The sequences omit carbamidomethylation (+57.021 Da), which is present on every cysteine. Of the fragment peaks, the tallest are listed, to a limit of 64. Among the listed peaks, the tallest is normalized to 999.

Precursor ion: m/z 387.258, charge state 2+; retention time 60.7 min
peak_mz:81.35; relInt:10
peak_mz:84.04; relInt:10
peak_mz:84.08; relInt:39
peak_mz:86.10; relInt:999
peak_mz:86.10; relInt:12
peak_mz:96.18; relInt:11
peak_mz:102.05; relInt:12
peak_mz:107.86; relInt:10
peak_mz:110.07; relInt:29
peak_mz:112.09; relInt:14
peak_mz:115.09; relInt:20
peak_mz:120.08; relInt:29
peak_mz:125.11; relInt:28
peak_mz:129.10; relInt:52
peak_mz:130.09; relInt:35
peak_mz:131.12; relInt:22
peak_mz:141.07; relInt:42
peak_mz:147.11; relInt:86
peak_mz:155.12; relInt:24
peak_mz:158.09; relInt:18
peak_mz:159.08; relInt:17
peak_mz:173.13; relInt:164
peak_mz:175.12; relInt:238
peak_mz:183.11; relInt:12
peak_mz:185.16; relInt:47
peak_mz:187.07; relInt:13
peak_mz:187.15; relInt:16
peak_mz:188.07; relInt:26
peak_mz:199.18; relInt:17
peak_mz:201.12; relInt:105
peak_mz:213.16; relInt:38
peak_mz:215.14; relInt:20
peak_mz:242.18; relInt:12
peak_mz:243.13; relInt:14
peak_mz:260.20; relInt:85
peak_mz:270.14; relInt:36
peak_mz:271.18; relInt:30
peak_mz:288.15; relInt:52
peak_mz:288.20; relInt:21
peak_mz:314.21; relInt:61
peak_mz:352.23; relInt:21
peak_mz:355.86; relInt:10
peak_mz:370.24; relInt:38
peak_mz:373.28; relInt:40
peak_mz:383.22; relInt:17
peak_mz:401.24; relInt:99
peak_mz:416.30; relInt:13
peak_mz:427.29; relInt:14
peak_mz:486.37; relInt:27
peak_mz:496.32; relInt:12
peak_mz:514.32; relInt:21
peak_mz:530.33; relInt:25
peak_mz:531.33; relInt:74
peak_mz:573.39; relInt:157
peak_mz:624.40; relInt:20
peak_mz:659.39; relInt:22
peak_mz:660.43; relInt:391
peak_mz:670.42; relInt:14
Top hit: LSSLLIK (prob. 99%)
Modifications: none | Calculated monoisotopic mass: 772.5058 Da | Bonds covered: 6 of 6 | Neutral mass: 772.501 Da
Labelled peaks:
84.08: immonium K-NH3
86.10: immonium L/I
129.10: y1-H2O
130.09: y1-NH3
147.11: y1
173.13: a2
183.11: b2-H2O
201.12: b2
242.18: y2-H2O
260.20: y2
270.14: b3-H2O
288.15: b3
314.21: internal SLL
373.28: y3
383.22: b4-H2O
401.24: b4
427.29: internal SLLI
486.37: y4
496.32: b5-H2O
514.32: b5
573.39: y5
660.43: y6

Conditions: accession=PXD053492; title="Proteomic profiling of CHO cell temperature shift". The sample material stems from Cricetulus griseus. Experimental condition: strain: CHO-K1 (monoclonal antibody producing); material: cells; medium: SFM-II; treatment: 37 °C (no shift). The protease here was trypsin. Instrument: Orbitrap Eclipse (fragmentation by HCD).